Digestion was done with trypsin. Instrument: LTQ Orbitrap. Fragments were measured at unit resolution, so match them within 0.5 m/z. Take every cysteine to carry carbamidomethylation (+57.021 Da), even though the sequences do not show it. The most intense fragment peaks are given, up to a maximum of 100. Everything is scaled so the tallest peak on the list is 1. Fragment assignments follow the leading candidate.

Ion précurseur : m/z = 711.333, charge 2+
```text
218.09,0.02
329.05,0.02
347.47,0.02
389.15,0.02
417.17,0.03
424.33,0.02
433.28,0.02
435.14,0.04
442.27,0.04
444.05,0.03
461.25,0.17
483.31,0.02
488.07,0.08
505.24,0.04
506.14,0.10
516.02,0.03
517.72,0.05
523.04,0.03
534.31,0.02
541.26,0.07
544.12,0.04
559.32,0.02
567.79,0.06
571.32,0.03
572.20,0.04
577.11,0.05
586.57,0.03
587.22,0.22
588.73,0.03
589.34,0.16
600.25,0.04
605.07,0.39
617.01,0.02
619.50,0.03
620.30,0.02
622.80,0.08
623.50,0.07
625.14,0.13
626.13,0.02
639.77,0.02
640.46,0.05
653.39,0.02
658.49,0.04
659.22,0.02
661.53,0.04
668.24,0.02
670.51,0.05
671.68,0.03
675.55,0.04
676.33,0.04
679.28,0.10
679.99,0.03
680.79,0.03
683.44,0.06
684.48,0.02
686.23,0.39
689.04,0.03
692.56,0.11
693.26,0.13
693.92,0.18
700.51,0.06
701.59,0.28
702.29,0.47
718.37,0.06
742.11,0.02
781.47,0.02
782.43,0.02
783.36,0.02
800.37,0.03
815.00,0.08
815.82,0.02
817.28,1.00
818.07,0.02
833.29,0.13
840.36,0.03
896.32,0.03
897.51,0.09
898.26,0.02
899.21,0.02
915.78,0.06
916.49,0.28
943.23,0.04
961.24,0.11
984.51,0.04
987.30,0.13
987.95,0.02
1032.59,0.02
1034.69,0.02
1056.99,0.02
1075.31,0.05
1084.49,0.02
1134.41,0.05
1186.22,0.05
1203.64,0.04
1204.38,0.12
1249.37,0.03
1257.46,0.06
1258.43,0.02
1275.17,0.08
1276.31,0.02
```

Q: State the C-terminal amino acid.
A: K = lysine.

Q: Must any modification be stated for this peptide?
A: Yes, modified as follows: oxidation on M4.

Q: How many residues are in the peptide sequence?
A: Residue count: 13.

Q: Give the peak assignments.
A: 218.09 = y2 | 329.05 = y3-H2O | 435.14 = b4 | 444.05 = y4-NH3 | 461.25 = y4 | 488.07 = b5-H2O | 506.14 = b5 | 572.20 = y5-NH3 | 587.22 = b6-H2O | 589.34 = y5 | 605.07 = b6 | 625.14 = y11^2 | 686.23 = b7-H2O | 702.29 = precursor-H2O^2 | 817.28 = y7 | 833.29 = b8 | 916.49 = y8 | 943.23 = b9-H2O | 961.24 = b9 | 987.30 = y9 | 1075.31 = b10 | 1134.41 = y10 | 1204.38 = b11 | 1249.37 = y11 | 1257.46 = b12-H2O

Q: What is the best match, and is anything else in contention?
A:
#1 ATDM(ox)AVVEQNEAK - high

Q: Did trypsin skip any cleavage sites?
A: The peptide contains none.